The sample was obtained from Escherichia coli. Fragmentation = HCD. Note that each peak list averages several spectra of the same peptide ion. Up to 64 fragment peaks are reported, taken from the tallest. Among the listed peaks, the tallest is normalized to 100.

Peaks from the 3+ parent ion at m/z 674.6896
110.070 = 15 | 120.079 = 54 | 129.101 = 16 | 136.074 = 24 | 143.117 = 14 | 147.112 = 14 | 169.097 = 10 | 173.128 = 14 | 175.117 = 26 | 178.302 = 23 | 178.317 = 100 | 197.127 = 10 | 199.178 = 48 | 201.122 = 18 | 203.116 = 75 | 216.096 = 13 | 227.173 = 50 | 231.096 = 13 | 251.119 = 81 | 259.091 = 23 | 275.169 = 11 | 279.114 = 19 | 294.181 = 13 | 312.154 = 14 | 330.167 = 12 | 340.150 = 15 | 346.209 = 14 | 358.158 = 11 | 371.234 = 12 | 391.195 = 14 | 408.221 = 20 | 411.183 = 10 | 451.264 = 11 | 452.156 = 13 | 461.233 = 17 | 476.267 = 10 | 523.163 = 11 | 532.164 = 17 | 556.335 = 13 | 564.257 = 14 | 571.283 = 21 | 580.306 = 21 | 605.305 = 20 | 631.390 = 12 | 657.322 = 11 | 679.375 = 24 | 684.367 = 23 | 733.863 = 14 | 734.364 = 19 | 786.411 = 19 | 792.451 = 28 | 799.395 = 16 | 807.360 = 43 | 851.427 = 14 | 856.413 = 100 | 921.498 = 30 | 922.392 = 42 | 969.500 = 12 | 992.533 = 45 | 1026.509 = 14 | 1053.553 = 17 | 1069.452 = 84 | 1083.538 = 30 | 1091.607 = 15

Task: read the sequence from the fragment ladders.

Charge 3+ and m/z 674.6896 put the neutral mass of the precursor at 2021.047 Da.

y-ion ladder, read starting at the C-terminus, from H2O plus a proton (19.018):
y1 147.112: +128.094 = K
y2 294.181: +147.069 = F
y3 408.221: +114.040 = N
y4 571.283: +163.062 = Y
y5 684.367: +113.084 = L/I
y6 799.395: +115.028 = D
y7 856.413: +57.018 = G
y8 969.500: +113.087 = L/I
y9 1026.509: +57.009 = G
y10 1083.538: +57.029 = G
Spacing between the final y ion and MH+: 938.52 = an unresolved gap

b-ion series, N-terminus onward, starting at 1.007 (a proton):
b2 227.173: +226.166 = possibly L/I + L/I
b? 556.335: +329.162 = an unresolved gap
b? 1053.553: +497.218 = an unresolved gap

From b 556.335, y 1083.538 and the neutral mass: 383.19 = an unresolved gap

The steps fix {226.166}{329.162}{383.19}GGLGDLYNFK, where a mass stands for residues that they leave open. I and L are not distinguished.

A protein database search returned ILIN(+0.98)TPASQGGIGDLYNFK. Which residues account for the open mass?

226.166: IL, 226.168 by calculation
329.162: IN(+0.98)T, 329.159 by calculation
383.19: PASQ, 383.180 by calculation
Peptide mass: 2021.047 Da (calculated).

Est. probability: 99%
Annotation:
Imm-F	120.079
y1-H2O	129.101
Imm-Y	136.074
y1	147.112
a2	199.178
b2	227.173
y2	294.181
int(IN(+0.98)T-H2O)	312.154
int(IN(+0.98)T)	330.167
y3-NH3	391.195
y3	408.221
b5	556.335
y4	571.283
y5	684.367
y14^2	733.863
y14^2 iso1	734.364
y6	799.395
y7	856.413
b9-H2O	921.498
y8	969.500
y9	1026.509
b11	1053.553
y10	1083.538